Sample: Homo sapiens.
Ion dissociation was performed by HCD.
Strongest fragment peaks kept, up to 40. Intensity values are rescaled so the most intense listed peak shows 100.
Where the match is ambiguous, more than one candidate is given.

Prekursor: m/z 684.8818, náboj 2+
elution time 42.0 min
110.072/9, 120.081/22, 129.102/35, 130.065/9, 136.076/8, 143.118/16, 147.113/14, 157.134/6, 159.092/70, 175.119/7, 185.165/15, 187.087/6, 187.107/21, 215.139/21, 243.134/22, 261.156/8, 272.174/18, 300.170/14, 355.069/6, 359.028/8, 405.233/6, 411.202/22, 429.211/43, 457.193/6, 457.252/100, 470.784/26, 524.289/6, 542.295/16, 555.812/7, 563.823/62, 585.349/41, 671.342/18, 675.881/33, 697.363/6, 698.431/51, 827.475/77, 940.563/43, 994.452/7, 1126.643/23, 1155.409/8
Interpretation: EIWLELKPQGR, 99%
Modifications: none | Calculated mass: 1367.7561 Da | Precursor error: -5.2 ppm | Species: Homo sapiens | Observed mass: 1367.749 Da | Order not fixed by the main ion series: E1-I2, P8-G10
Peak identities: 159.092 (imm W); 175.119 (y1); 215.139 (a2); 243.134 (b2); 272.174 (IW-CO internal); 300.170 (IW internal); 405.233 (y7-H2O(2+)); 411.202 (b3-H2O); 429.211 (b3); 457.252 (y4); 470.784 (y8(2+)); 524.289 (b4-H2O); 542.295 (b4); 563.823 (y9(2+)); 585.349 (y5); 671.342 (b5); 675.881 (prec-H2O(2+)); 698.431 (y6); 827.475 (y7); 940.563 (y8); 1126.643 (y9)